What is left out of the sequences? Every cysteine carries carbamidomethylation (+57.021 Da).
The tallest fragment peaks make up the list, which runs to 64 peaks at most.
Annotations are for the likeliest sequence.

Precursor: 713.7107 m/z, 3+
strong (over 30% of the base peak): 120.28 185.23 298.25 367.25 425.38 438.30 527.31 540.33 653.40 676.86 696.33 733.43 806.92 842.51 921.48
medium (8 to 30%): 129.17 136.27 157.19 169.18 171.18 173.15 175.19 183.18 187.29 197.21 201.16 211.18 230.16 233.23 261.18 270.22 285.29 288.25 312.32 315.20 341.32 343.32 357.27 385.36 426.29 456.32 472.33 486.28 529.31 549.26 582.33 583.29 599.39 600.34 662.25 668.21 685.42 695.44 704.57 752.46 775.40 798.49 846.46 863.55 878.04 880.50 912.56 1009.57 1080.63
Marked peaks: 175.19 y_1 +R, 288.25 y_2 +L, 425.38 y_3 +H, 540.33 y_4 +D, 653.40 y_5 +I, 752.46 y_6 +V, 880.50 y_7 +Q, 1009.57 y_8 +E, 1080.63 y_9 +A, 676.86 y_12²⁺ +GNT, 733.43 y_13²⁺ +L, 806.92 y_14²⁺ +F, 842.51 y_15²⁺ +A, 878.04 y_16²⁺ +A, 921.48 y_17²⁺ +S, 185.23 b_2 +[Delta:H(2)C(2)]-TG, 298.25 b_3 +L, 456.32 b_5 +SA, 527.31 b_6 +A, 863.55 y_7-NH3, 367.25 b_4-H2O, 438.30 b_5-H2O, 685.42 b_14-H2O²⁺, 357.27 a_4, 157.19 a_2 or y_1-H2O, 270.22 a_3 or y_2-H2O, 120.28 immonium F
Peptide candidates: {"[Delta:H(2)C(2)]-TGLSAAFLGNTAEQVIDHLR": "45%", "[Delta:H(2)C(2)]-TGISAAFLGNTAEQVIDHLR": "45%"}
Mass alone cannot separate the I and L versions.

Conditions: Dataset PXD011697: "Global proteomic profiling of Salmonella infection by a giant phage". The sample derives from Salmonella phage SPN3US. Recorded for this sample: material: cells; medium: M9CA medium with glucose. Digestion of the proteins employed trypsin. The instrument was Orbitrap Fusion Lumos. The fragment scans are low resolution (about ±0.5 m/z).